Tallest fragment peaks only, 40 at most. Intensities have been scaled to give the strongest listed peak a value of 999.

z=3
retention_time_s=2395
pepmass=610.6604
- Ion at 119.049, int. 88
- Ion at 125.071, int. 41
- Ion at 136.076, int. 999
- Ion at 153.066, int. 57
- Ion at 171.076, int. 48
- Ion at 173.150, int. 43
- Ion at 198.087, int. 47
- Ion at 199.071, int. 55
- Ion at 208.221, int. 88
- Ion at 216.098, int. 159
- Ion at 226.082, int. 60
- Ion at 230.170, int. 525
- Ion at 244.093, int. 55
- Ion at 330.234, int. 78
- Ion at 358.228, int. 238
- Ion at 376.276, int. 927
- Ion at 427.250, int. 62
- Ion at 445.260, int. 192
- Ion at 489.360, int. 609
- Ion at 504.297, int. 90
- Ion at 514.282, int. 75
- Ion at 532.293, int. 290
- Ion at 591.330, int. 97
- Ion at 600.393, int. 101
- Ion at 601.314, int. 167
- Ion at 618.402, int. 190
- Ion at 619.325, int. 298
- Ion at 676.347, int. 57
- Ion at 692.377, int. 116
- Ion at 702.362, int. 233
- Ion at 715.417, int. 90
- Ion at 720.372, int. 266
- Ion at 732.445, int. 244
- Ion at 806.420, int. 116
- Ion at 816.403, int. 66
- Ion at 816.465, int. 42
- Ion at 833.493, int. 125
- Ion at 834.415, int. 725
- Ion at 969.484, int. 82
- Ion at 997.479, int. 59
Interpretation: [+229.1629]-QSSSTNYTNELK[+229.1629] (confident)
Molecular formula: C72[13C]8H130N18[15N]2O28 | Precursor mass error: +1.2 ppm | Explained intensity: 94% | Bond coverage: 11 of 11 | Protein: LIM domain and actin-binding protein 1 (LIMA1, Q9UHB6) | Precursor neutral mass: 1828.959 Da | Stretches of unproven order: none
Fragment assignments: 136.076 imm(Y); 198.087 int. TN-H2O; 216.098 int. TN; 226.082 int. NE-H2O; 230.170 tag ion; 244.093 int. NE; 330.234 a1; 358.228 b1; 376.276 y1; 427.250 b2-H2O; 445.260 b2; 489.360 y2; 504.297 a3; 514.282 b3-H2O; 532.293 b3; 591.330 a4; 600.393 y3-H2O; 601.314 b4-H2O; 618.402 y3; 619.325 b4; 692.377 a5; 702.362 b5-H2O; 715.417 y4-NH3; 720.372 b5; 732.445 y4; 806.420 a6; 816.403 b6-H2O; 816.465 y5-NH3; 833.493 y5; 834.415 b6; 969.484 a7; 997.479 b7

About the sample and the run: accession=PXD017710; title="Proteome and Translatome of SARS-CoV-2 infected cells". The sample was taken from Homo sapiens. Sample details: run type: fraction series; material: cells; fraction: 3. The enzyme used for digestion was trypsin. The fragmentation method was HCD, and the measurements were made on Q Exactive HF.